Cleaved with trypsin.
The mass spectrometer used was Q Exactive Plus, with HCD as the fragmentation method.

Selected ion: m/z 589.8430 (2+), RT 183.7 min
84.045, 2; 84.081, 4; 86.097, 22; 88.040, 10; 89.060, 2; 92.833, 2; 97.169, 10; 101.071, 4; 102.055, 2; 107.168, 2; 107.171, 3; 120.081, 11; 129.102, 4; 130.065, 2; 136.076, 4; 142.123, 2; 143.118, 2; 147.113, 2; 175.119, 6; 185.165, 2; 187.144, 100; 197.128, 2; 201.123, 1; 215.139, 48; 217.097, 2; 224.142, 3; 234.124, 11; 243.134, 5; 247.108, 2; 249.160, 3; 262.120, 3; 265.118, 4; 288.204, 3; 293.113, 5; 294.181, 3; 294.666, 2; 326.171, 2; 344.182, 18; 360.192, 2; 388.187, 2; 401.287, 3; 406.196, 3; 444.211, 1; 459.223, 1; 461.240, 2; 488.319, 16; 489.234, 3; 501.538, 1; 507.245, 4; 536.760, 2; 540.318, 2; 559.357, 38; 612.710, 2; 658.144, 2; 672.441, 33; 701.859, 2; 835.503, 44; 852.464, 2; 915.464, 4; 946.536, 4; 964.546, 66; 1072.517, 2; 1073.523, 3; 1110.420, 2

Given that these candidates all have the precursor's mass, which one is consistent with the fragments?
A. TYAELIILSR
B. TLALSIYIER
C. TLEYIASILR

(C)
How many b and y ions does each candidate match? 3 for A, 3 for B and 11 for C.

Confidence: very strong
Annotated peaks:
- y1 +R, 175.119
- y2 +L, 288.204
- y3 +I, 401.287
- y4 +S, 488.319
- y5 +A, 559.357
- y6 +I, 672.441
- y7 +Y, 835.503
- y8 +E, 964.546
- b2 +TL, 215.139
- b3 +E, 344.182
- b4 +Y, 507.245
- y8-H2O, 946.536
- b2-H2O, 197.128
- b3-H2O, 326.171
- b4-H2O, 489.234
- a2, 187.144
- int(SI), 201.123
- int(LE), 243.134
- int(EY-CO), 265.118
- int(EY), 293.113
- int(LEY-H2O), 388.187
- int(LEY), 406.196
- immonium E-H2O, 84.045
- immonium L/I, 86.097
- immonium E, 102.055
- immonium Y, 136.076